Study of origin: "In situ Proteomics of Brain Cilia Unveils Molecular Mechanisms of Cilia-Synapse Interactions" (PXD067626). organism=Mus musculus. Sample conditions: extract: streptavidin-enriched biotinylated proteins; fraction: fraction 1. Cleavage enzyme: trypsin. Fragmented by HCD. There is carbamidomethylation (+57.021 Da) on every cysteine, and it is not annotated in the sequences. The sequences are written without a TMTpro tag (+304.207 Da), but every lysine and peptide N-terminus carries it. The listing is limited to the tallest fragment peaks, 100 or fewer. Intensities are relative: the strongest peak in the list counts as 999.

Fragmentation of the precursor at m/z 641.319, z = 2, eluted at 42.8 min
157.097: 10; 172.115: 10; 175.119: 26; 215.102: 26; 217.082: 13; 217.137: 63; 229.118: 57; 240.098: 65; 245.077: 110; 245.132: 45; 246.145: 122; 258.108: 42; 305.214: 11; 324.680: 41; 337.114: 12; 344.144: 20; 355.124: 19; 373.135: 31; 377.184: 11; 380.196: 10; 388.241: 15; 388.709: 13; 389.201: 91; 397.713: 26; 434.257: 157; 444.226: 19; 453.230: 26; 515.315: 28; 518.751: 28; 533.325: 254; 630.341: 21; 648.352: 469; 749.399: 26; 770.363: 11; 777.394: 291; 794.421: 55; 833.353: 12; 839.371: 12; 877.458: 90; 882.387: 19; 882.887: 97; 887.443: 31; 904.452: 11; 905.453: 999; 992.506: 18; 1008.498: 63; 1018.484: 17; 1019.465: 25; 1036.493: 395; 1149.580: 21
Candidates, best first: {"EVDEQMLN": "high, 99%"}
Mods: only the fixed ones | Calculated monoisotopic mass: 1280.6243 Da | Share of listed intensity explained: 86% | Cleavages seen: 7 of 7 | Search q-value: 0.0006 | Peptide ends: one end was not made by the enzyme
Annotation: {"215.102": "internal-VD", "217.082": "internal-DE-CO", "217.137": "internal-ML-CO", "229.118": "y_2-NH3+", "240.098": "internal-EQ-H2O", "245.077": "internal-DE", "245.132": "internal-ML", "246.145": "y_2+", "258.108": "internal-EQ", "305.214": "cleaved tag", "344.144": "internal-VDE", "355.124": "internal-DEQ-H2O", "373.135": "internal-DEQ", "377.184": "y_3+", "434.257": "b_1+", "515.315": "b_2-H2O+", "533.325": "b_2+", "630.341": "b_3-H2O+", "648.352": "b_3+", "749.399": "a_4+", "777.394": "b_4+", "877.458": "a_5+", "887.443": "b_5-H2O+", "905.453": "b_5+", "1008.498": "a_6+", "1018.484": "b_6-H2O+", "1019.465": "b_6-NH3+", "1036.493": "b_6+", "1149.580": "b_7+"}